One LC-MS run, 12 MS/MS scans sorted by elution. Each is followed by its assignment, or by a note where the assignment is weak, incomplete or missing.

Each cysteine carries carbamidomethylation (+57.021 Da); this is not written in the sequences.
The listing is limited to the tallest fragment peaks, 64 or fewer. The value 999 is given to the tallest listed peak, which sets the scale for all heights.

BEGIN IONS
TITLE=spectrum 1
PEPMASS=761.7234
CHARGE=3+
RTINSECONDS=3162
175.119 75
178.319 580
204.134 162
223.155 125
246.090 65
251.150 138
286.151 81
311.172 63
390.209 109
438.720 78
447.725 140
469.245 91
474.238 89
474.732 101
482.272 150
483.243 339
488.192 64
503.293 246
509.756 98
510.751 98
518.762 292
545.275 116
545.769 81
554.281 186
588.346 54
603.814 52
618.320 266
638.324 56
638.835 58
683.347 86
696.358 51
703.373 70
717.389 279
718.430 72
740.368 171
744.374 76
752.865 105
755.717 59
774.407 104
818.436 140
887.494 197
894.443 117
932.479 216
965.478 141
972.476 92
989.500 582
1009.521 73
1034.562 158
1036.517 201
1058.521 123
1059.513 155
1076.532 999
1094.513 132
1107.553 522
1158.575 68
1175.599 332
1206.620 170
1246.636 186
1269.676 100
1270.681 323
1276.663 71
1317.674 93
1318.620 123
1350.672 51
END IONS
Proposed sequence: REPVSNGPGAAAVSGNTVDLNTR with an M+1 precursor
How sure: 0.99
Annotated peaks: {"y(1)": 175.12, "b(2)": 286.15, "y(3)": 390.21, "b(9)-H2O++": 438.72, "b(9)++": 447.73, "b(10)-H2O++": 474.24, "b(10)-NH3++": 474.73, "b(4)": 482.27, "b(10)++": 483.24, "y(4)": 503.29, "b(11)-H2O++": 509.76, "b(11)++": 518.76, "b(12)-H2O++": 545.28, "b(12)-NH3++": 545.77, "b(12)++": 554.28, "b(13)++": 603.81, "y(5)": 618.32, "b(14)-H2O++": 638.32, "b(6)": 683.35, "y(6)": 717.39, "b(7)": 740.37, "parent-NH3+++": 755.72, "y(7)": 818.44, "b(9)": 894.44, "y(8)": 932.48, "b(10)": 965.48, "y(9)-NH3": 972.48, "y(9)": 989.50, "b(11)": 1036.52, "y(10)-H2O": 1058.52, "y(10)-NH3": 1059.51, "y(10)": 1076.53, "b(12)": 1107.55, "y(11)-NH3": 1158.58, "y(11)": 1175.60, "b(13)": 1206.62, "y(12)": 1246.64, "y(13)": 1317.67, "b(15)": 1350.67}

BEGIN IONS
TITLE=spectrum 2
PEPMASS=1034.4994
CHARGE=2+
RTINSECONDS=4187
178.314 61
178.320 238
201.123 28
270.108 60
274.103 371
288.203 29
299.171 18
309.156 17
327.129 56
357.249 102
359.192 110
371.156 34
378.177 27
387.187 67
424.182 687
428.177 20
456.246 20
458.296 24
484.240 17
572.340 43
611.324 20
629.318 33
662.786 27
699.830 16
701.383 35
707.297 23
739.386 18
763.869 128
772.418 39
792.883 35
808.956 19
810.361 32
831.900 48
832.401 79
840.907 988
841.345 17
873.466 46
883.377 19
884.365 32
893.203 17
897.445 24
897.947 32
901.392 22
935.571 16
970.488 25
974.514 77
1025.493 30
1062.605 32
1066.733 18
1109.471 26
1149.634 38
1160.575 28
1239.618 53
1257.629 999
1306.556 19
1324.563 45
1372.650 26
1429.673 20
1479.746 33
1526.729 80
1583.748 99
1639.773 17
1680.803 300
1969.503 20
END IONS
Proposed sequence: TGDIPGPGDPGETTAENTPLK with an M+1 precursor
How sure: 0.75
Close rivals: TGDLPGPGDPGETTAENTPLK with an M+1 precursor - 0.20
The I/L forms fit the peaks equally well.
Annotated peaks for the leading candidate: {"internal PGD": 270.11, "b(3)": 274.10, "internal PGPG": 309.16, "internal GPGD": 327.13, "y(3)": 357.25, "a(4)": 359.19, "b(4)": 387.19, "internal PGPGD": 424.18, "a(5)": 456.25, "y(4)": 458.30, "b(5)": 484.24, "y(5)": 572.34, "y(12)++": 629.32, "y(6)": 701.38, "y(15)++": 763.87, "y(7)": 772.42, "b(9)": 810.36, "y(17)-H2O++": 831.90, "y(17)-H2O++ isotope": 832.40, "y(17)++": 840.91, "y(8)": 873.47, "y(18)++": 897.45, "y(18)++ isotope": 897.95, "y(9)": 974.51, "y(11)": 1160.58, "y(12)-H2O": 1239.62, "y(12)": 1257.63, "y(13)": 1372.65, "y(14)": 1429.67, "y(15)": 1526.73, "y(16)": 1583.75, "y(17)": 1680.80}

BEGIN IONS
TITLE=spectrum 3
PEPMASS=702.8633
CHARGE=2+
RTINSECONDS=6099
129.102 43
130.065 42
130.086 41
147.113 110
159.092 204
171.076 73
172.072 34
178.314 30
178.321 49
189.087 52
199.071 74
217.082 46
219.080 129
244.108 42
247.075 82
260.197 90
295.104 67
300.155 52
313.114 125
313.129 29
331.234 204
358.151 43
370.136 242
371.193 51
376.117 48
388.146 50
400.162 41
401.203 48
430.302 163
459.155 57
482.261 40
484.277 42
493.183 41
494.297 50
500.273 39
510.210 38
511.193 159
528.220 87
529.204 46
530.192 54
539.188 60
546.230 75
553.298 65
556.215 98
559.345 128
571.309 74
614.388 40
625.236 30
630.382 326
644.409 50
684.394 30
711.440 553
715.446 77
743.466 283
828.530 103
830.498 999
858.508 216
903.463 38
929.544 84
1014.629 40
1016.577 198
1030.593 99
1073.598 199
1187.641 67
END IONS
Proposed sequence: ESNGWSLAEVALK with an M+1 precursor
How sure: 0.99
Annotated peaks: {"y(1)-H2O": 129.10, "y(1)-NH3": 130.09, "y(1)": 147.11, "W immonium": 159.09, "internal NG": 172.07, "a(2)": 189.09, "b(2)-H2O": 199.07, "b(2)": 217.08, "internal GW": 244.11, "y(2)": 260.20, "internal AEV": 300.16, "b(3)-H2O": 313.11, "y(3)": 331.23, "internal NGW": 358.15, "b(4)-H2O": 370.14, "internal AEVA": 371.19, "b(4)": 388.15, "internal SLAE": 401.20, "y(4)": 430.30, "b(5)-H2O": 556.22, "y(5)": 559.35, "y(6)": 630.38, "y(7)": 743.47, "y(8)": 830.50, "y(9)": 1016.58, "y(10)": 1073.60, "y(11)": 1187.64}

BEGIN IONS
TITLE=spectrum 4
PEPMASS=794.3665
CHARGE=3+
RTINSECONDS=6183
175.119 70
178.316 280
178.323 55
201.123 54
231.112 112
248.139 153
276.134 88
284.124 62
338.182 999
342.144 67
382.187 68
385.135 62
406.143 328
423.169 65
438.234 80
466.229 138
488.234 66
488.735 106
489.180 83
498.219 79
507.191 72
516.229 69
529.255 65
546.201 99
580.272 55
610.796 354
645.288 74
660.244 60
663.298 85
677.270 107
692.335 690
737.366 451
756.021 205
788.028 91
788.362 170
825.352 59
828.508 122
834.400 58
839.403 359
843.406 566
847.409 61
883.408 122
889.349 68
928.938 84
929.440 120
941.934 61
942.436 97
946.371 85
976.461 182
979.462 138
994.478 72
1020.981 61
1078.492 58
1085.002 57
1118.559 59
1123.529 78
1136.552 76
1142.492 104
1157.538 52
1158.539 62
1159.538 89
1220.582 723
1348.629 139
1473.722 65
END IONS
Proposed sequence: QFM[+15.9949]TGNPDGPVPFHFPAADYR with an M+1 precursor
How sure: 0.99
Annotated peaks: {"y(1)": 175.12, "a(2)": 248.14, "b(2)": 276.13, "y(2)": 338.18, "internal PFH": 382.19, "b(3)-NH3": 406.14, "b(3)": 423.17, "internal PDGPV": 466.23, "y(8)++": 488.74, "b(4)-NH3": 507.19, "internal PFHF": 529.26, "y(10)++": 610.80, "b(6)-H2O": 677.27, "y(6)": 692.34, "y(13)++": 737.37, "parent-H2O+++": 788.03, "parent-NH3+++": 788.36, "y(15)-H2O++": 834.40, "y(7)": 839.40, "y(15)++": 843.41, "b(8)-H2O": 889.35, "b(9)-H2O": 946.37, "y(8)": 976.46, "y(18)++": 979.46, "y(9)": 1123.53, "b(11)-H2O": 1142.49, "y(10)": 1220.58, "y(13)": 1473.72}

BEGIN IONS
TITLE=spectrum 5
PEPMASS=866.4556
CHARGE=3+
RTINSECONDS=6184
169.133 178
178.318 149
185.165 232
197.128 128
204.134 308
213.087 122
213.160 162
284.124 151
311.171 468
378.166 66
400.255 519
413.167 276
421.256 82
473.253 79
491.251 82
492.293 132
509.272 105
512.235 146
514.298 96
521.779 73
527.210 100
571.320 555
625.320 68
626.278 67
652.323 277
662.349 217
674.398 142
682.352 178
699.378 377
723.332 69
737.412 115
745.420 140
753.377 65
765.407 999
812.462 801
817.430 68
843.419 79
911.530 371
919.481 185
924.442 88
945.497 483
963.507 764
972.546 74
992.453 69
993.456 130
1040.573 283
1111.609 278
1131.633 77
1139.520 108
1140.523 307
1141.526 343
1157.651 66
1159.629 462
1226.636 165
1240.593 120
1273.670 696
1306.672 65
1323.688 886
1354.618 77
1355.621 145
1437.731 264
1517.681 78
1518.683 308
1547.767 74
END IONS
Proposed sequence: VALHACLPTPVNPDAEVLQGNPVGK with an M+1 precursor
How sure: 0.99
Annotated peaks: {"internal PV-CO": 169.13, "internal VL-CO": 185.17, "internal PV": 197.13, "y(2)": 204.13, "internal PD": 213.09, "internal VL": 213.16, "internal PDA": 284.12, "internal PVN": 311.17, "y(4)": 400.26, "internal PDAE": 413.17, "b(4)": 421.26, "b(9)-H2O++": 473.25, "b(5)": 492.29, "internal PTPVN": 509.27, "internal PDAEV": 512.24, "y(5)": 514.30, "b(10)-H2O++": 521.78, "y(6)": 571.32, "internal PDAEVL": 625.32, "b(6)": 652.32, "y(13)++": 662.35, "y(7)-NH3": 682.35, "y(7)": 699.38, "a(7)": 737.41, "b(7)": 765.41, "y(8)": 812.46, "y(16)++": 817.43, "b(16)++": 843.42, "y(9)": 911.53, "b(9)-H2O": 945.50, "b(9)": 963.51, "y(10)": 1040.57, "y(11)": 1111.61, "a(11)": 1131.63, "b(11)": 1159.63, "y(12)": 1226.64, "b(12)": 1273.67, "y(13)-NH3": 1306.67, "y(13)": 1323.69, "y(14)": 1437.73}

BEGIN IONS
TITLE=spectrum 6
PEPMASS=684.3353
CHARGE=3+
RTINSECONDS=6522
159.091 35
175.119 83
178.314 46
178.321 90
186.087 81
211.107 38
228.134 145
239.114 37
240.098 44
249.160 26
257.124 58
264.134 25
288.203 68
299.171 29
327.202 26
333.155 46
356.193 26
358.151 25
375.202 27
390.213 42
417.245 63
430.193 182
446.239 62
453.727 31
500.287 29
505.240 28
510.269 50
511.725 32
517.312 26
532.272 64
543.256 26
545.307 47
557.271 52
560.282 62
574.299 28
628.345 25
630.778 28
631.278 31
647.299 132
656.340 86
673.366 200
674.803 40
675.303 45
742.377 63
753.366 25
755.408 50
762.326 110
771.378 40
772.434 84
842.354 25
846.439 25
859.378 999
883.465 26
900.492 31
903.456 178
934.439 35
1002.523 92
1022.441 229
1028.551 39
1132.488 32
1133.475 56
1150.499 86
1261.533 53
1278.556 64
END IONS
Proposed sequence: VQFANLVQQYPDDDELR with an M+1 precursor
How sure: 0.99
Annotated peaks: {"y(1)": 175.12, "internal AN": 186.09, "b(2)-NH3": 211.11, "b(2)": 228.13, "internal QQ": 257.12, "y(2)": 288.20, "internal ANL": 299.17, "internal NLV": 327.20, "internal FAN": 333.16, "internal VQQ": 356.19, "b(3)": 375.20, "y(3)": 417.25, "y(7)++": 430.19, "b(4)": 446.24, "y(8)++": 511.73, "y(4)": 532.27, "b(5)-NH3": 543.26, "b(5)": 560.28, "y(10)-H2O++": 630.78, "y(10)-H2O++ isotope": 631.28, "y(5)": 647.30, "b(6)-NH3": 656.34, "b(6)": 673.37, "b(7)-NH3": 755.41, "y(6)": 762.33, "b(7)": 772.43, "y(7)-NH3": 842.35, "y(7)": 859.38, "b(8)-NH3": 883.47, "b(8)": 900.49, "y(8)": 1022.44, "b(9)": 1028.55, "y(9)-H2O": 1132.49, "y(9)-NH3": 1133.48, "y(9)": 1150.50, "y(10)-NH3": 1261.53, "y(10)": 1278.56}

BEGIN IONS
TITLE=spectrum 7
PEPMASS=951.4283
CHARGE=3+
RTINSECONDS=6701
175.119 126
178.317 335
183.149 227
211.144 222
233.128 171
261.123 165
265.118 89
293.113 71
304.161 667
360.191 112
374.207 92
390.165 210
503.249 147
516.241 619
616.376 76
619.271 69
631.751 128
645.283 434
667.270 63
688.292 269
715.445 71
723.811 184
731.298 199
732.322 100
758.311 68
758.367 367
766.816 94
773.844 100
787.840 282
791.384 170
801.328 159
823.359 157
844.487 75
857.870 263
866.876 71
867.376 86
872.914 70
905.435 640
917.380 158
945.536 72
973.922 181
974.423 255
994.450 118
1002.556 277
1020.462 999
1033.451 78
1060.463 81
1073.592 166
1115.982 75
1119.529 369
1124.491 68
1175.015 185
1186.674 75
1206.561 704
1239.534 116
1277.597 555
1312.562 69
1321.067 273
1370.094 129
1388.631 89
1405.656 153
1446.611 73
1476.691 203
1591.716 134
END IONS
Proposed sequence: LPYETQFDEHDAQASVDFIEPDER with an M+1 precursor
How sure: 0.99
Annotated peaks: {"y(1)": 175.12, "a(2)": 183.15, "b(2)": 211.14, "internal PY-CO": 233.13, "internal PY": 261.12, "internal YE-CO": 265.12, "internal YE": 293.11, "y(2)": 304.16, "b(3)": 374.21, "internal PYE": 390.17, "b(4)": 503.25, "y(4)": 516.24, "internal PYETQ": 619.27, "y(5)": 645.28, "b(11)++": 688.29, "b(12)++": 723.81, "y(6)": 758.37, "b(13)++": 787.84, "b(14)++": 823.36, "b(15)-H2O++": 857.87, "b(15)++": 866.88, "b(15)++ isotope": 867.38, "y(7)": 905.44, "b(17)++": 973.92, "b(17)++ isotope": 974.42, "b(8)": 994.45, "y(8)": 1020.46, "y(18)++": 1060.46, "y(19)-NH3++": 1115.98, "y(9)": 1119.53, "y(19)++": 1124.49, "y(20)++": 1175.02, "y(10)": 1206.56, "y(21)++": 1239.53, "y(11)": 1277.60, "y(22)-NH3++": 1312.56, "y(22)++": 1321.07, "y(12)-NH3": 1388.63, "y(12)": 1405.66, "b(12)": 1446.61, "y(13)": 1476.69, "y(14)": 1591.72}

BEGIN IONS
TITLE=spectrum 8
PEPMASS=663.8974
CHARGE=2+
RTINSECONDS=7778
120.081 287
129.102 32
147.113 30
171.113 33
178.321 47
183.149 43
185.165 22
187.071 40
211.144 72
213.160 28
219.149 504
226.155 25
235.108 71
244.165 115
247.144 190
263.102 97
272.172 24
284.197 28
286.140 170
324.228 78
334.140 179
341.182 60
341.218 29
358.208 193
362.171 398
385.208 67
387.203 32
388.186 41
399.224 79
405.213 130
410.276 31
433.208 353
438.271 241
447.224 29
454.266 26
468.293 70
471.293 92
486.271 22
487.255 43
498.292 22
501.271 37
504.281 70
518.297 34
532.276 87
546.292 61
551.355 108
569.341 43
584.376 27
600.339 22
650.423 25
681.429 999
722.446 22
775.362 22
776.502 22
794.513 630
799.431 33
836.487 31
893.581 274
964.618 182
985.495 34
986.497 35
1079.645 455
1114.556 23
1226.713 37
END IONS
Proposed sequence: VFDAVLPLLNPK with an M+1 precursor
How sure: 0.99
Annotated peaks: {"F immonium": 120.08, "y(1)-H2O": 129.10, "y(1)": 147.11, "internal AV": 171.11, "internal LP-CO": 183.15, "internal VL-CO": 185.17, "internal DA": 187.07, "internal LP": 211.14, "internal VL": 213.16, "a(2)": 219.15, "y(2)-H2O": 226.16, "internal FD-CO": 235.11, "y(2)": 244.17, "b(2)": 247.14, "internal FD": 263.10, "internal AVL": 284.20, "internal DAV": 286.14, "internal LPL": 324.23, "internal FDA": 334.14, "y(3)-NH3": 341.18, "y(6)++": 341.22, "y(3)": 358.21, "b(3)": 362.17, "internal DAVL": 399.22, "a(4)": 405.21, "b(4)": 433.21, "internal PLLN": 438.27, "y(4)-NH3": 454.27, "y(4)": 471.29, "a(5)": 504.28, "b(5)": 532.28, "y(5)": 584.38, "y(6)": 681.43, "y(7)": 794.51, "y(8)": 893.58, "y(9)": 964.62, "y(10)": 1079.65, "y(11)": 1226.71}

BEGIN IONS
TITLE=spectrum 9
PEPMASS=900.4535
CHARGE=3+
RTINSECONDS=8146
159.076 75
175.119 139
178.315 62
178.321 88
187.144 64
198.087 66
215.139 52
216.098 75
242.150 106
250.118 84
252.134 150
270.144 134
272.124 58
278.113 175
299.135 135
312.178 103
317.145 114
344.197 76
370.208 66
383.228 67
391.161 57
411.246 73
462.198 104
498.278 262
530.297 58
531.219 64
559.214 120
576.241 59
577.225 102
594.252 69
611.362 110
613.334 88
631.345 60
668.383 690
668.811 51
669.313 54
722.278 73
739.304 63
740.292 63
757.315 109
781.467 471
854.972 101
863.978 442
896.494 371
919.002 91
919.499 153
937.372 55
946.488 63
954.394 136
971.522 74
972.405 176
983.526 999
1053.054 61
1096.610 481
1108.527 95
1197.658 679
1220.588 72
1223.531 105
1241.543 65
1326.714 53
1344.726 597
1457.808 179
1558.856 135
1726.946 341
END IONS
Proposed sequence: ASGTYNYSQPATLFTLSDIGLSVHR with an M+1 precursor
How sure: 0.99
Annotated peaks: {"b(2)": 159.08, "y(1)": 175.12, "internal TL-CO": 187.14, "b(3)-H2O": 198.09, "internal TL": 215.14, "b(3)": 216.10, "internal YN-CO": 250.12, "internal PAT-H2O": 252.13, "internal PAT": 270.14, "internal YN": 278.11, "b(4)-H2O": 299.14, "y(2)": 312.18, "b(4)": 317.15, "internal PATL": 383.23, "y(3)": 411.25, "b(5)-H2O": 462.20, "y(4)": 498.28, "internal PATLF": 530.30, "b(6)-H2O": 576.24, "b(6)-NH3": 577.23, "b(6)": 594.25, "y(5)": 611.36, "internal PATLFT": 631.35, "y(6)": 668.38, "b(7)-H2O": 739.30, "b(7)-NH3": 740.29, "b(7)": 757.32, "y(7)": 781.47, "y(16)-H2O++": 854.97, "y(16)++": 863.98, "y(8)": 896.49, "y(17)-H2O++": 919.00, "y(17)-NH3++": 919.50, "b(9)-H2O": 954.39, "y(18)++": 971.52, "b(9)": 972.41, "y(9)": 983.53, "y(19)++": 1053.05, "y(10)": 1096.61, "y(11)": 1197.66, "b(12)-H2O": 1223.53, "b(12)": 1241.54, "y(12)-H2O": 1326.71, "y(12)": 1344.73, "y(13)": 1457.81, "y(14)": 1558.86, "y(16)": 1726.95}

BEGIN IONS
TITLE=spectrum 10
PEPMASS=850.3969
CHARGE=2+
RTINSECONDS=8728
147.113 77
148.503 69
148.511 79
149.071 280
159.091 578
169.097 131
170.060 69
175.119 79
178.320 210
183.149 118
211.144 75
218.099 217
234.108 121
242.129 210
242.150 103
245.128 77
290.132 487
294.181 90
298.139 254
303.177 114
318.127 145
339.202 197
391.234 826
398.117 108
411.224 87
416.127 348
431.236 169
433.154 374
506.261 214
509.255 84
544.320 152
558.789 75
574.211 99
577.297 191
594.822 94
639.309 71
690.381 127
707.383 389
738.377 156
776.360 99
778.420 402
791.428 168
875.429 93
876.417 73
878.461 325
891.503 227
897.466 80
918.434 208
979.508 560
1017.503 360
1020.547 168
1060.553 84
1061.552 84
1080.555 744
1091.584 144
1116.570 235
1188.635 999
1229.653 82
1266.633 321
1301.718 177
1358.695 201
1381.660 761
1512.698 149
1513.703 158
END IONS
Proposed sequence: WMDWTTSTLADPFK with an M+1 precursor
How sure: 0.99
Annotated peaks: {"y(1)": 147.11, "W immonium": 159.09, "internal PF": 245.13, "a(2)": 290.13, "y(2)": 294.18, "b(2)": 318.13, "y(3)": 391.23, "b(3)": 433.15, "y(4)": 506.26, "y(5)": 577.30, "y(6)": 690.38, "y(7)": 791.43, "y(8)": 878.46, "y(9)": 979.51, "y(10)": 1080.56, "y(11)": 1266.63, "y(12)": 1381.66, "y(13)": 1512.70, "y(13) isotope": 1513.70}

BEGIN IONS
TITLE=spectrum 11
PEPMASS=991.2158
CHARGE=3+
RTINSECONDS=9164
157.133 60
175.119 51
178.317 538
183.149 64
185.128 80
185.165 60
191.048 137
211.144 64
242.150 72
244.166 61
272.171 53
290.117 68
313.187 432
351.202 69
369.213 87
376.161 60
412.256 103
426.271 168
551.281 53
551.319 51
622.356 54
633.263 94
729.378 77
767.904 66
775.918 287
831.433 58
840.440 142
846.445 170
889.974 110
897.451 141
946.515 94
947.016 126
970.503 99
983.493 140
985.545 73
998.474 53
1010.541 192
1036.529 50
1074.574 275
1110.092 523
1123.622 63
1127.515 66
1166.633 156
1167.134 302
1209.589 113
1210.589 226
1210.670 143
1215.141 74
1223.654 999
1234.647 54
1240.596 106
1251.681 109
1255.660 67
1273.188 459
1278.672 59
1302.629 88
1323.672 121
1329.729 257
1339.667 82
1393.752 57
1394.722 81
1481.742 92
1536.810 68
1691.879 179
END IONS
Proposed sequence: LAQLVNLAQQLVEPERGNEQLELIPR with an M+1 precursor
How sure: 0.99
Annotated peaks: {"a(2)": 157.13, "y(1)": 175.12, "internal IP-CO": 183.15, "b(2)": 185.13, "internal IP": 211.14, "internal QL": 242.15, "y(2)": 272.17, "b(3)": 313.19, "internal AQLV": 412.26, "b(4)": 426.27, "b(6)-NH3": 622.36, "y(13)++": 775.92, "y(14)-H2O++": 831.43, "y(14)++": 840.44, "y(15)++": 889.97, "y(16)++": 946.52, "y(16)++ isotope": 947.02, "y(17)++": 1010.54, "y(18)++": 1074.57, "y(19)++": 1110.09, "y(20)++": 1166.63, "y(20)++ isotope": 1167.13, "y(21)-NH3++": 1215.14, "y(21)++": 1223.65, "y(22)++": 1273.19, "y(23)++": 1329.73, "y(24)++": 1393.75}

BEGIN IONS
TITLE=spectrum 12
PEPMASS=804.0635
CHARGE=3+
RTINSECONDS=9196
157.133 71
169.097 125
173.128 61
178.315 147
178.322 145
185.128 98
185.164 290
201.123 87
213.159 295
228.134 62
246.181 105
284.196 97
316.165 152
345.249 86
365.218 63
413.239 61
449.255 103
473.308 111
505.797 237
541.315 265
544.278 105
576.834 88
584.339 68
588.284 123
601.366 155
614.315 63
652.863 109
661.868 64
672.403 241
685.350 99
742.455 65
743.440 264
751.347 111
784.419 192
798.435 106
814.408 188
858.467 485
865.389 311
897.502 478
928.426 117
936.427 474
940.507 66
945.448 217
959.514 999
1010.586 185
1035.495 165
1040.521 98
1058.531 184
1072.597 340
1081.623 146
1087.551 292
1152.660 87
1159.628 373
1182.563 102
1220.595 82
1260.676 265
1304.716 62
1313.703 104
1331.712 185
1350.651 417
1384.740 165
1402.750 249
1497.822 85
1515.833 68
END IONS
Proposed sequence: QPAIFEQMLPAFVANYNQNGR with an M+2 precursor
How sure: 0.90
Annotated peaks: {"internal PAF": 316.17, "y(5)": 588.28, "y(6)": 751.35, "b(7)": 814.41, "y(7)": 865.39, "b(8)-NH3": 928.43, "y(8)": 936.43, "b(8)": 945.45, "y(9)": 1035.50, "b(9)-H2O": 1040.52, "b(9)": 1058.53, "y(10)": 1182.56, "y(12)": 1350.65}

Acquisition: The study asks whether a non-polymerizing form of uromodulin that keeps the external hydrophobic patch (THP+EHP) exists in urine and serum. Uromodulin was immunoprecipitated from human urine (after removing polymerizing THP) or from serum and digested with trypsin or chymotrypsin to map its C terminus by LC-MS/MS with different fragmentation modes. The sample: organism: Homo sapiens; method: Orbitrap Fusion Lumos, trypsin digest, EThcD. For digestion, trypsin was used. The peptide ions were fragmented by HCD.